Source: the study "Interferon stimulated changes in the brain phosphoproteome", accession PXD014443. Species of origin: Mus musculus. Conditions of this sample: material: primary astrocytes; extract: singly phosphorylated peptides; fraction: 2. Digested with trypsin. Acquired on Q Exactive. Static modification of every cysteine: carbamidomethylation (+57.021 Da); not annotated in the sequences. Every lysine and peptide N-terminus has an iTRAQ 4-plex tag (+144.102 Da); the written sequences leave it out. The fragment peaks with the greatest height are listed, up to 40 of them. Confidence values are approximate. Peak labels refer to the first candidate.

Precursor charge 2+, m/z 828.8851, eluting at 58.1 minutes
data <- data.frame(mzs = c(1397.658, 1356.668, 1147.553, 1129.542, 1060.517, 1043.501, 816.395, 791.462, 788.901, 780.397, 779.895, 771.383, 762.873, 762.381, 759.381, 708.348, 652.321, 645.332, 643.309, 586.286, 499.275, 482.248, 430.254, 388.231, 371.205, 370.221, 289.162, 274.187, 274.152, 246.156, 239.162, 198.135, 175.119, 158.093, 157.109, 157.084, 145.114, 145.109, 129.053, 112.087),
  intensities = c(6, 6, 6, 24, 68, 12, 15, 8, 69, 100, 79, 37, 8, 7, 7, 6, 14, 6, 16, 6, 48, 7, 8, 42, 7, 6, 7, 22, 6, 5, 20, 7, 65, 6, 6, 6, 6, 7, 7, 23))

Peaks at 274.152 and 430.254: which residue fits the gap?
Here the gap is 156.102, a match for arginine (R) with its residue mass of 156.101.

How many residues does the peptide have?
A total of 12 residues.

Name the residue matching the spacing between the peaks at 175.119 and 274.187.
The peaks are 99.068 apart, matching valine (V) with residue mass 99.068.

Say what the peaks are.
175.119: y1; 274.187: y2; 388.231: y3; 645.332: y5; 759.381: y6; 816.395: y7; 1060.517: y9; 274.152: b1; 430.254: b2; 157.109: y1-H2O; 158.093: y1-NH3; 370.221: y3-H2O; 371.205: y3-NH3; 1129.542: y10-H3PO4; 499.275: b3-H3PO4; 586.286: b9-H3PO4^2+; 643.309: b10-H3PO4^2+; 246.156: a1; 779.895: precursor-H3PO4^2+; 112.087: imm R-NH3; 145.109: intact tag; 780.397: precursor-H3PO4^2+ isotope

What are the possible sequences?
ERS(ph)PFGNQENVR
Probability correct: 99%
Runners-up: -

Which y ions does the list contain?
y1, y2, y3, y5, y6, y7 and y9.